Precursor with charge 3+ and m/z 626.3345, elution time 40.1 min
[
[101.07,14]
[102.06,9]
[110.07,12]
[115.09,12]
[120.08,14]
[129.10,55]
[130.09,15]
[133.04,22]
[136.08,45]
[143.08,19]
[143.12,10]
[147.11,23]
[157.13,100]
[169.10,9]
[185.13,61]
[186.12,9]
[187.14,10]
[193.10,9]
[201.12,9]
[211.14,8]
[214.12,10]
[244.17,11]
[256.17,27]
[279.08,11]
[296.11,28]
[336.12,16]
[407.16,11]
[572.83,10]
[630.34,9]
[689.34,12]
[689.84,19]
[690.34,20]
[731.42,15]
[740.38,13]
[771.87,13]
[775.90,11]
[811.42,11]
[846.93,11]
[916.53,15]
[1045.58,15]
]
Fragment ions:
ion	m/z
y1 +K	147.11
y6	731.42
y7 +K[Carbamidomethyl]	916.53
y8 +E	1045.58
y9²⁺ +V	572.83
y10²⁺ +D	630.34
y12²⁺ +GY	740.38
y13²⁺ +A	775.90
y14²⁺ +A	811.42
y15²⁺ +A	846.93
b2 +AL	185.13
b3 +A	256.17
y1-H2O	129.10
y1-NH3	130.09
a2	157.13
internal AA-CO	115.09
internal AA	143.08
internal AAA	214.12
internal GYD	336.12
internal AGYD	407.16
E immonium	102.06
Y immonium	136.08
Peptide call: ALAAAGYDVEK[Carbamidomethyl]NNSRIK (confidence 0.90)
PTMs: carbamidomethylation on K11; Molecular formula: C80H133N25O27; Precursor mass error: +0.7 ppm; Matched intensity: 68%; Bond coverage: 10 of 16; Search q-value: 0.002; Precursor neutral mass: 1875.982 Da; Stretches of unproven order: A1-L2, G6-Y7, N12-I16

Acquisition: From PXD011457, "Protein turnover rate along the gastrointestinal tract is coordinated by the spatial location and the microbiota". Sample species: Mus musculus. Sample details: fraction: SAX fraction pH 11. The peptides result from digestion with trypsin. Precursors were fragmented using HCD.